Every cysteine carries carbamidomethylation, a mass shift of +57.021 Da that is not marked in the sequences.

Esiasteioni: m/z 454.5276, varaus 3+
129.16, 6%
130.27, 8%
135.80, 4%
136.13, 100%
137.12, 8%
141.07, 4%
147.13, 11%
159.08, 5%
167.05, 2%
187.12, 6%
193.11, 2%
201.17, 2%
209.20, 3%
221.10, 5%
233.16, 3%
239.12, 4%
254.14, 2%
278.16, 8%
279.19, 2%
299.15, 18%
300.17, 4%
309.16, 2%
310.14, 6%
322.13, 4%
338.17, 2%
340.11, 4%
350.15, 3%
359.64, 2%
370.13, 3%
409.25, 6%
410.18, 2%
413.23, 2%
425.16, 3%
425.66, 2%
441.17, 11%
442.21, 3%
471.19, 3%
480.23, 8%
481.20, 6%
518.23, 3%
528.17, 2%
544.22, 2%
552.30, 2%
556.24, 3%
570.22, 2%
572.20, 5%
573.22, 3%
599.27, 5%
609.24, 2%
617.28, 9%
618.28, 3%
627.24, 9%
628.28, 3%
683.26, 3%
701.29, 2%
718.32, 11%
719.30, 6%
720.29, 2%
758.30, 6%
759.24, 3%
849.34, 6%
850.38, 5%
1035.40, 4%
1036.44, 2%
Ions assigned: 147.13 is y1+ +K, 278.16 is y2+ +M, 409.25 is y3+ +M, 480.23 is y4+ +A, 617.28 is y5+ +H, 718.32 is y6+ +T, 359.64 is y6++, 849.34 is y7+ +M, 425.16 is y7++, 1035.40 is y9+ +GE, 518.23 is y9++, 299.15 is a2+, 136.13 is Y immonium, 410.18 is y3+ isotope, 618.28 is y5+ isotope, 719.30 is y6+ isotope, 1036.44 is y9+ isotope
Rank 1: YYGEMTHAMMK
Match probability: 0.99
Lower-ranked matches: none in contention
Formula: C59H88N14O17S3
Matched intensity: 53%
Bonds covered: 8 of 10
Protein: phosphoribulokinase (Tery_3654, Q10YF7)
Position in protein: 283-293
Residues whose order the peaks leave open: G3-E4

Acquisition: The origin of the sample is Trichodesmium erythraeum IMS101. Sample details: strain: IMS101. Cleaved with trypsin. The mass spectrometer used for acquisition was Orbitrap Fusion. Low-resolution MS/MS; allow 0.5 m/z on fragment masses.